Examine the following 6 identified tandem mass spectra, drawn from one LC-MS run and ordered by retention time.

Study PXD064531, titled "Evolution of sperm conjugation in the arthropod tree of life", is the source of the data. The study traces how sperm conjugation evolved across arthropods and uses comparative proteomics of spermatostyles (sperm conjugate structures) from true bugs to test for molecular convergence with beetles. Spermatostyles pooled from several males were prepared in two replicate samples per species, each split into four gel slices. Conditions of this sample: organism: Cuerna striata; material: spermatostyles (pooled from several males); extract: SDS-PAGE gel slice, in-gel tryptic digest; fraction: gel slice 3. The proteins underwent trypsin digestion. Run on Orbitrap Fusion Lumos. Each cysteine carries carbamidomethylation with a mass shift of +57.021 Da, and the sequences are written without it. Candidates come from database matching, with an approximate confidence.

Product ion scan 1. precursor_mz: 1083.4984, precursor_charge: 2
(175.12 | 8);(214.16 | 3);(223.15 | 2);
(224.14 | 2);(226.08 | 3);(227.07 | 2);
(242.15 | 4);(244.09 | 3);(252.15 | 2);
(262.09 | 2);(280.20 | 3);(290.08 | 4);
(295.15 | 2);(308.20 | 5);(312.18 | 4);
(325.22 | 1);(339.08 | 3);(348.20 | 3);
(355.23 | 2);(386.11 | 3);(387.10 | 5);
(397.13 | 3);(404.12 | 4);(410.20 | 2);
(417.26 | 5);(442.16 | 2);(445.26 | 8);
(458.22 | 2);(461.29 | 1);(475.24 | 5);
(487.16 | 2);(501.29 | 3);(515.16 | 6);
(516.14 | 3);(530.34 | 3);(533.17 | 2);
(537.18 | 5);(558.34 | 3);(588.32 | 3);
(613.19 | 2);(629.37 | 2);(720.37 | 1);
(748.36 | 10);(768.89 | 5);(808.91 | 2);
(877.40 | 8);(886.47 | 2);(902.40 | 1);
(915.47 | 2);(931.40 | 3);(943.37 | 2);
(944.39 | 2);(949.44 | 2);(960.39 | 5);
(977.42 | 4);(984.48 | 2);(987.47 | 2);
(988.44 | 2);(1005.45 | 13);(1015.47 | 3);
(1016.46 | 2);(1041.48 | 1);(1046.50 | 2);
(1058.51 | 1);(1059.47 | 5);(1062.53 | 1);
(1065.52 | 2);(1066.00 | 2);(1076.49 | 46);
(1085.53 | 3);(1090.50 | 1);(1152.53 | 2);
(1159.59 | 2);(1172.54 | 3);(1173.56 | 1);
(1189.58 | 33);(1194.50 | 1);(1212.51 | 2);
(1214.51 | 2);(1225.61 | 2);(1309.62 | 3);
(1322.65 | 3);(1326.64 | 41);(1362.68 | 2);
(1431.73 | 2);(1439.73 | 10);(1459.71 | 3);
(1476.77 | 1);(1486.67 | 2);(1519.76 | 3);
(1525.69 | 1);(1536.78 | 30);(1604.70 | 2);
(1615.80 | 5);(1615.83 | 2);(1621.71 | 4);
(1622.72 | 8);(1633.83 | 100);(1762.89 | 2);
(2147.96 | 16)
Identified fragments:
* 175.12 = y1 +R
* 312.18 = y2 +H
* 475.24 = y3 +Y
* 588.32 = y4 +L
* 748.36 = y5 +C
* 877.40 = y6 +E
* 1005.45 = y7 +Q
* 1076.49 = y8 +A
* 1189.58 = y9 +I
* 1326.64 = y10 +H
* 1439.73 = y11 +L
* 720.37 = y11++
* 1536.78 = y12 +P
* 768.89 = y12++
* 1633.83 = y13 +P
* 244.09 = b2 +QD
* 404.12 = b3 +C
* 533.17 = b4 +E
* 977.42 = b8
* 1090.50 = b9 +I
* 295.15 = y2-NH3
* 458.22 = y3-NH3
* 1059.47 = y8-NH3
* 1309.62 = y10-NH3
* 1519.76 = y12-NH3
* 1615.83 = y13-H2O
* 808.91 = y13-NH3++
* 226.08 = b2-H2O
* 227.07 = b2-NH3
* 386.11 = b3-H2O
* 387.10 = b3-NH3
* 515.16 = b4-H2O
* 516.14 = b4-NH3
* 613.19 = b5-NH3
* 960.39 = b8-NH3
* 262.09 = int. CE-CO
* 290.08 = int. CE
* 308.20 = int. PPL
* 348.20 = int. PLH
* 445.26 = int. PPLH
* 461.29 = int. PLHI
* 558.34 = int. PPLHI
* 629.37 = int. PPLHIA
Best candidate: QDCEPPLHIAQECLYHR
P(correct): 99%

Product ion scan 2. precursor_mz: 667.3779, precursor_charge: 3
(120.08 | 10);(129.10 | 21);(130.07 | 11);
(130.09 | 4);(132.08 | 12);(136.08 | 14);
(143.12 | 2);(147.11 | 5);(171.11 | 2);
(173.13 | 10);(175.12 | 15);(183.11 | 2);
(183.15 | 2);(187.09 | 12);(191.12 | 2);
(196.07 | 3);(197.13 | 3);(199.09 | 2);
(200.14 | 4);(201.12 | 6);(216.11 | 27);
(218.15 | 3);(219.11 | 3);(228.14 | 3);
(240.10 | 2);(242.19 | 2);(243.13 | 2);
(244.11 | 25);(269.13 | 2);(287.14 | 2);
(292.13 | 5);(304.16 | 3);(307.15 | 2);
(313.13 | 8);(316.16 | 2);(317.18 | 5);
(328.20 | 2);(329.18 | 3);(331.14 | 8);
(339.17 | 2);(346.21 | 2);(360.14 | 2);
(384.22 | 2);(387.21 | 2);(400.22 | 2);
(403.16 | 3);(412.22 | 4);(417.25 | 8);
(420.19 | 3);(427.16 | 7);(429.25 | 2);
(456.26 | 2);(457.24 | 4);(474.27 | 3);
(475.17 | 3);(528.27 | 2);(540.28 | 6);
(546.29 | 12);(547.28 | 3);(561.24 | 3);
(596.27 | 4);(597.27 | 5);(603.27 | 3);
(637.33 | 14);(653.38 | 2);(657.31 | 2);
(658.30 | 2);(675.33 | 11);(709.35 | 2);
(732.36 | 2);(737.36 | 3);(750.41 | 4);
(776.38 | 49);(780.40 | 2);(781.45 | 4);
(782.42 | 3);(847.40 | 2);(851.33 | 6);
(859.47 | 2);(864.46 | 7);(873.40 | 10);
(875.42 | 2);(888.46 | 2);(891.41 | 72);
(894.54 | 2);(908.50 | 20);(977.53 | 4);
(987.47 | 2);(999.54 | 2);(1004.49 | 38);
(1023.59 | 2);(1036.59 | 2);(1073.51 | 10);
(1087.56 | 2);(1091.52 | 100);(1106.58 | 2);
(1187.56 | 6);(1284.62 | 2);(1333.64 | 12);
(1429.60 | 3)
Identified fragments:
* 147.11 = y1 +K
* 218.15 = y2 +A
* 346.21 = y3 +Q
* 474.27 = y4 +Q
* 637.33 = y5 +Y
* 750.41 = y6 +I
* 864.46 = y7 +N
* 977.53 = y8 +L
* 1106.58 = y9 +E
* 242.19 = b2 +IK
* 781.45 = b7
* 894.54 = b8 +I
* 1023.59 = b9 +E
* 129.10 = y1-H2O
* 130.09 = y1-NH3
* 200.14 = y2-H2O
* 201.12 = y2-NH3
* 328.20 = y3-H2O
* 329.18 = y3-NH3
* 456.26 = y4-H2O
* 457.24 = y4-NH3
* 136.08 = imm Y
Best candidate: IKPSNLQIELNIYQQAK
P(correct): 90%
Apparently also in the isolation window: GWSLDTEELER/2 at m/z 667.82, with y1 175.12, b2 244.11, y2 304.16, b3 331.14, y3 417.25, y4 546.29, y5 675.33, y6 776.38, y7 891.41, y8 1004.49, y9 1091.52

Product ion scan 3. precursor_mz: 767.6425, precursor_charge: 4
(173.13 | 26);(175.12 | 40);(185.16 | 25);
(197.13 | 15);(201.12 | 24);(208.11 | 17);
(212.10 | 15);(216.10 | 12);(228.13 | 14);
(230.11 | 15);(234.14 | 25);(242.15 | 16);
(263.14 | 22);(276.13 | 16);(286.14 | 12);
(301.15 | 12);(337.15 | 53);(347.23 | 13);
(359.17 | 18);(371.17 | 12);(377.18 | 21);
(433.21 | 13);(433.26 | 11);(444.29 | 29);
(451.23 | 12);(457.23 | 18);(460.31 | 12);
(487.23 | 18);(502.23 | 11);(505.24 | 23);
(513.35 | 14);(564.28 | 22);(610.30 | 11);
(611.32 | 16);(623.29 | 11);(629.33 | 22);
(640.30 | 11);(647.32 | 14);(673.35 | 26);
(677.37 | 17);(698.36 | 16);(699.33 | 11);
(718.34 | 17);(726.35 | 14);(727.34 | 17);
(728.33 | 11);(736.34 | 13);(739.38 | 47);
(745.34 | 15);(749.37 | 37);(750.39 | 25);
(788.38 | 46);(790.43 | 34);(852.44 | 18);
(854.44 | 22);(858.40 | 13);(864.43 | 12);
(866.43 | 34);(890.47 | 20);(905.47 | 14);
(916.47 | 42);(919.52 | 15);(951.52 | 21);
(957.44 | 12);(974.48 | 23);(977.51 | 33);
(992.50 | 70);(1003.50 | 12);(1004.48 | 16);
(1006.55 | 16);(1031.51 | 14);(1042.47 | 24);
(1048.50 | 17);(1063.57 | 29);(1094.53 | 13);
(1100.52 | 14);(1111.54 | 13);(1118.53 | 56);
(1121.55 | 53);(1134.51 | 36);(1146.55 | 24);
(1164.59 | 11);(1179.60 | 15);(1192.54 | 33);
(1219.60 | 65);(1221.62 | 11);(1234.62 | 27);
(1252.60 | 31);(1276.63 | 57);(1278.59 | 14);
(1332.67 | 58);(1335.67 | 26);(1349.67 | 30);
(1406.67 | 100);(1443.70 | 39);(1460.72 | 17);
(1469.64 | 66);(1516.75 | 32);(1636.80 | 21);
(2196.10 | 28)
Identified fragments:
* 175.12 = y1 +R
* 444.29 = y4 +AVV
* 673.35 = y6 +ND
* 788.38 = y7 +D
* 916.47 = y8 +K
* 1031.51 = y9 +D
* 1118.53 = y10 +S
* 1219.60 = y11 +T
* 610.30 = y11++
* 1332.67 = y12 +L
* 1460.72 = y13 +Q
* 2196.10 = y19
* 905.47 = y23+++
* 1100.52 = y10-H2O
* 1443.70 = y13-NH3
* 208.11 = b2-H2O
* 337.15 = b3-NH3
* 564.28 = b5-NH3
* 726.35 = b6-H2O
* 727.34 = b6-NH3
* 854.44 = b7-H2O
* 951.52 = b8-H2O
* 286.14 = int. DAV
* 623.29 = int. PFTYN
Best candidate: QPQLNYKPFTYNIQLTSDKDNDAVVR
P(correct): 90%

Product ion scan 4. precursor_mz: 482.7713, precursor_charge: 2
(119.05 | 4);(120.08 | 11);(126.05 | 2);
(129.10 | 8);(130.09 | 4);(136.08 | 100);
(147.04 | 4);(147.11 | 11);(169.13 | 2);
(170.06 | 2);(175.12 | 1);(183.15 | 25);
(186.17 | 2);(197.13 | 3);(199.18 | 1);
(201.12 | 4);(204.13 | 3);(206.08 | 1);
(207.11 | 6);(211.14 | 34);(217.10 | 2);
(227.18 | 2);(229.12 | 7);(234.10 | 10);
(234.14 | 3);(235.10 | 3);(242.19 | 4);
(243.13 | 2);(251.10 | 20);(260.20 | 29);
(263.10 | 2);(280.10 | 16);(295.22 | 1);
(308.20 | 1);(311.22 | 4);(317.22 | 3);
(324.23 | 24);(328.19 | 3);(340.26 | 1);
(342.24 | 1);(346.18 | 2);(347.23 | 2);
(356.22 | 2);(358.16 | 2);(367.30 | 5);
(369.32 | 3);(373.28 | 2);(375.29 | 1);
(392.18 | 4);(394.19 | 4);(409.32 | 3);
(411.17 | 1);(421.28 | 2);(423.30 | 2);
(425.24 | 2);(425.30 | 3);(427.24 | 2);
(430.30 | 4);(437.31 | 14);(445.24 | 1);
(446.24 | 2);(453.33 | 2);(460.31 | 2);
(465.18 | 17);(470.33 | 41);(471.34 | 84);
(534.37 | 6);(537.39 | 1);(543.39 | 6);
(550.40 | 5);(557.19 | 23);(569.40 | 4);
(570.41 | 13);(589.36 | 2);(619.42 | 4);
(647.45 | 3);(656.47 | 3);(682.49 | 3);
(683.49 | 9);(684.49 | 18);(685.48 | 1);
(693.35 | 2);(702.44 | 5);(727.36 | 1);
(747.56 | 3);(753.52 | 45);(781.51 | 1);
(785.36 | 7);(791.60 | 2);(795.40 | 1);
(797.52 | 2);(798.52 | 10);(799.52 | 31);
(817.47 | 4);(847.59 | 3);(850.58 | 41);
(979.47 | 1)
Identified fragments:
* 147.11 = y1 +K
* 234.14 = y2 +S
* 347.23 = y3 +L
* 460.31 = y4 +I
* 589.36 = y5 +E
* 702.44 = y6 +L
* 817.47 = y7 +D
* 263.10 = b2 +FD
* 129.10 = y1-H2O
* 130.09 = y1-NH3
* 120.08 = imm F
Best candidate: FDLEILSK
P(correct): 90%

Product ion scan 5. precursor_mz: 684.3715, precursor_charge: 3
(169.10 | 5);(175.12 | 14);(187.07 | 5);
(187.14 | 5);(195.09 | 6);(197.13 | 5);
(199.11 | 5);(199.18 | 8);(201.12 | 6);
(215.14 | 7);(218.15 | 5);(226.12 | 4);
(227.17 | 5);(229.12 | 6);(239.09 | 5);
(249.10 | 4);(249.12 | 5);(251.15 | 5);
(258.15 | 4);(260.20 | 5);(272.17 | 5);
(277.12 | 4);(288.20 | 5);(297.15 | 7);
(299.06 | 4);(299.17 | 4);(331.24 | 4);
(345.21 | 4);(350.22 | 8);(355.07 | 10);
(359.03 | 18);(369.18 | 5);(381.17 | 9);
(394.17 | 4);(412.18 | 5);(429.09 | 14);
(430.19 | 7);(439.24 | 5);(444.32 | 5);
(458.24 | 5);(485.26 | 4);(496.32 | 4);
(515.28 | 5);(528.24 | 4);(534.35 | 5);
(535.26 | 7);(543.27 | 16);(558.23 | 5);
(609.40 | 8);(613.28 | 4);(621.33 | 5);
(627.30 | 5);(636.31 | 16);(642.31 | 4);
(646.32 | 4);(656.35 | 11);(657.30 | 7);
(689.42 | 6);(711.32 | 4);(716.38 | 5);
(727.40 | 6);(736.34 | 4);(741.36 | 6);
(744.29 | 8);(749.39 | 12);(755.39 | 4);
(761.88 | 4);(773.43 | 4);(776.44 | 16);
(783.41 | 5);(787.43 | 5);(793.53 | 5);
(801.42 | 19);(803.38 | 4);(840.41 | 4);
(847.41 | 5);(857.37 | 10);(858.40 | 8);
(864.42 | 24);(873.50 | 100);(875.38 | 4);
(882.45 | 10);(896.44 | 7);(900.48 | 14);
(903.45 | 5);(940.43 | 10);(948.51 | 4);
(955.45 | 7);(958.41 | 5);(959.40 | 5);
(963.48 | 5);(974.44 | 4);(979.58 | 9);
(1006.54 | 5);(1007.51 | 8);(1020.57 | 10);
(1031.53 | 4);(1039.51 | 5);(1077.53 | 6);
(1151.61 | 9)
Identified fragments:
* 218.15 = y2 +AK
* 331.24 = y3 +I
* 444.32 = y4 +L
* 689.42 = y7 +SSA
* 345.21 = y7++
* 776.44 = y8 +S
* 873.50 = y9 +P
* 1020.57 = y10 +F
* 1151.61 = y11 +M
* 227.17 = b2 +IL
* 801.42 = b8
* 900.48 = b9 +V
* 1031.53 = b10 +M
* 201.12 = y2-NH3
* 840.41 = y17-NH3++
* 783.41 = b8-H2O
* 199.18 = a2
* 773.43 = a8
* 430.19 = int. PSSSA
* 543.27 = int. PSSSAL
Best candidate: ILQGFGQGVMFPSSSALIAK
P(correct): 99%

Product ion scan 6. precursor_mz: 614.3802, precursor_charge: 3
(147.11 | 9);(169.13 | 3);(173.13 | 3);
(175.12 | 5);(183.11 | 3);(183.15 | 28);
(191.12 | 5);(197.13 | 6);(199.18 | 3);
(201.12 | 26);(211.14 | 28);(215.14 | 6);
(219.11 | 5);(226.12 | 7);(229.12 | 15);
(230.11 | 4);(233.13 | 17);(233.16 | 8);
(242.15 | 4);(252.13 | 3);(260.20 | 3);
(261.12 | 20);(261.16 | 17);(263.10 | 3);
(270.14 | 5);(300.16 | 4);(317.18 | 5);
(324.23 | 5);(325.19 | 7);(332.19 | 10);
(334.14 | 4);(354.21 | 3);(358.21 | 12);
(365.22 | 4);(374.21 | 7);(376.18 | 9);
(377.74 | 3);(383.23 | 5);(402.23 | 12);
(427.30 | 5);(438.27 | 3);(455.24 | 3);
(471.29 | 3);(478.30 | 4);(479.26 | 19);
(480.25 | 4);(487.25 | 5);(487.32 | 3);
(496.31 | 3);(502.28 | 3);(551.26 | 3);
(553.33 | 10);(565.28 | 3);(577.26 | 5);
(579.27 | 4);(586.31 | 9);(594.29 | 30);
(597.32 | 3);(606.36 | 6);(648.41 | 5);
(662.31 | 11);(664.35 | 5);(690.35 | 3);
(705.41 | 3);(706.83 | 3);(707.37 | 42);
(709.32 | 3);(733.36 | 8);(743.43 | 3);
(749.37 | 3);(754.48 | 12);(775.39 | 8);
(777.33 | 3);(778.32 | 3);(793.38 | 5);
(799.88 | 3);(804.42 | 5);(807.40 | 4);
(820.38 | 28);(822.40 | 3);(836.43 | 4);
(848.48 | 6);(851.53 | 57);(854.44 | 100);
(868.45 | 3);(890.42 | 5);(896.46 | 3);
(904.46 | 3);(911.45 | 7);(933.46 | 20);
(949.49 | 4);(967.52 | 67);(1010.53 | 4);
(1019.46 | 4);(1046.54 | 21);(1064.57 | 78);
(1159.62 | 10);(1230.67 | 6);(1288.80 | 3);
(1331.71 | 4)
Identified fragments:
* 147.11 = y1 +K
* 487.32 = y4 +IQV
* 754.48 = y7 +PAV
* 377.74 = y7++
* 851.53 = y8 +P
* 1288.80 = y12
* 230.11 = b2 +TQ
* 553.33 = b5 +PLL
Best candidate: TQPLLPVQLPPAVIQVK
P(correct): 90%
Apparently also in the isolation window: YPLFLDFANK/2 at m/z 614.32, with b2 261.12, y2 261.16, y3 332.19, b3 374.21, y4 479.26, y5 594.29, y6 707.37, y7 854.44, y8 967.52, y9 1064.57